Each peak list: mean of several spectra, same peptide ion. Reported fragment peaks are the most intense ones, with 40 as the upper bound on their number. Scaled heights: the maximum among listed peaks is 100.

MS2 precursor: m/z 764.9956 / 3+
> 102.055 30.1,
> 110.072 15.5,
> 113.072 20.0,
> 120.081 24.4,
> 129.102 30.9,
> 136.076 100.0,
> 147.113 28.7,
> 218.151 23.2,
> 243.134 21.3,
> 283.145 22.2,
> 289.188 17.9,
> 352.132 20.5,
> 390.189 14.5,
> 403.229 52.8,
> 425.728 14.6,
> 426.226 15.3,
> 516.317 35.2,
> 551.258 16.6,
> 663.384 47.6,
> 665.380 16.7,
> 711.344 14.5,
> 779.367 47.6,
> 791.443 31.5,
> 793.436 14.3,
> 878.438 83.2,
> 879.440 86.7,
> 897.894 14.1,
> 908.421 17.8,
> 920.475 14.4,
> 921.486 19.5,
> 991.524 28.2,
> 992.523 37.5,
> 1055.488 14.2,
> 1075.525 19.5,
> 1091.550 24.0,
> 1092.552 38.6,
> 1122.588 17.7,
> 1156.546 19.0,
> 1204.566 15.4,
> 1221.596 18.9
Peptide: GMYFYM[Oxidation]ADAATFTDC[Carbamidomethyl]ATGKR, 90%
Formula: C99H145N25O32S3
Calculated monoisotopic mass: 2291.9650 Da
Bonds covered: 5 of 19
Source protein: Lipoprotein NlpE (nlpE, P40710)
Protein positions: 151-170
Protein's organism: Escherichia coli
Order taken from the database: G1-Y3, Y5-A10, T13-R20
Explained peaks:
136.076 imm Y
120.081 imm F
352.132 b(3)
1156.546 y(10)
908.421 y(8)
1055.488 y(9)
897.894 y(16)^2

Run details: The sample is from Escherichia coli. Peptide fragmentation: HCD.